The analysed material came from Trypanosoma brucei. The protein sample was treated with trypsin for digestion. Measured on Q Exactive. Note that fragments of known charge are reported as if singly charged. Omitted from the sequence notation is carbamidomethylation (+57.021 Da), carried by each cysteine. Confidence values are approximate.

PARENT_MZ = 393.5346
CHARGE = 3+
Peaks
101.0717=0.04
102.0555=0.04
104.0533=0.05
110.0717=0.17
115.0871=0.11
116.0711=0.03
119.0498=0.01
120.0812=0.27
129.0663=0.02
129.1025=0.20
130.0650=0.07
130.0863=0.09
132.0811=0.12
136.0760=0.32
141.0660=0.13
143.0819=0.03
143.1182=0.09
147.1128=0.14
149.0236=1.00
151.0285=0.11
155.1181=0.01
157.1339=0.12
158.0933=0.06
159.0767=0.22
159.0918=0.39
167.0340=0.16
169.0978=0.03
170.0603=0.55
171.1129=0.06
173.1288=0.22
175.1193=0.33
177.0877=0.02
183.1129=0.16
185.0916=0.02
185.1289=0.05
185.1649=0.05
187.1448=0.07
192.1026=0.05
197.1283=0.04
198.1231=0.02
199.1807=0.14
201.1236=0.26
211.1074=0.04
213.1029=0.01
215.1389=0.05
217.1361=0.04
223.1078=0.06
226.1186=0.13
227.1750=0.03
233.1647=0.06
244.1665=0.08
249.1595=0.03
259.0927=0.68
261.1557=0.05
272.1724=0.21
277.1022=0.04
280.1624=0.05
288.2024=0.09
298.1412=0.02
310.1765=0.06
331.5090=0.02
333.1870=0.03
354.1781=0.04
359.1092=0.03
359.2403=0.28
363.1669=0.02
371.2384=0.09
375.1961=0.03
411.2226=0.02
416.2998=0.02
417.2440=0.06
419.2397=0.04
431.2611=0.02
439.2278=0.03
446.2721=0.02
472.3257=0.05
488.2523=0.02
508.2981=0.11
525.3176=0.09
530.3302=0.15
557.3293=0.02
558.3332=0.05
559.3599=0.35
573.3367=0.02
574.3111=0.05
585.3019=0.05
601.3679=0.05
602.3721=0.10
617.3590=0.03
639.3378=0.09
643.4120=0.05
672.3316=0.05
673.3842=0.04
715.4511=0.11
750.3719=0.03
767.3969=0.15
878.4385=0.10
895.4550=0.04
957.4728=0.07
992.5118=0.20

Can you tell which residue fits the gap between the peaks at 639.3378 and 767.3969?
The gap amounts to 128.0591; the matching residue is glutamine (Q) at residue mass 128.0586.

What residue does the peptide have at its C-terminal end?
R = arginine.

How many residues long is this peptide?
The peptide is 9 residues long.

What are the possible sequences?
#1 WPQQMHVPR | 0.99

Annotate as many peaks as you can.
159.0918 → Imm-W
175.1193 → y1+
272.1724 → y2+
992.5118 → y8+
110.0717 → Imm-H
767.3969 → y6+
508.2981 → y4+
878.4385 → y7-NH3+
371.2384 → y3+
639.3378 → y5+
158.0933 → y1-NH3+
104.0533 → Imm-M
101.0717 → Imm-Q
895.4550 → y7+
750.3719 → y6-NH3+
331.5090 → y8+++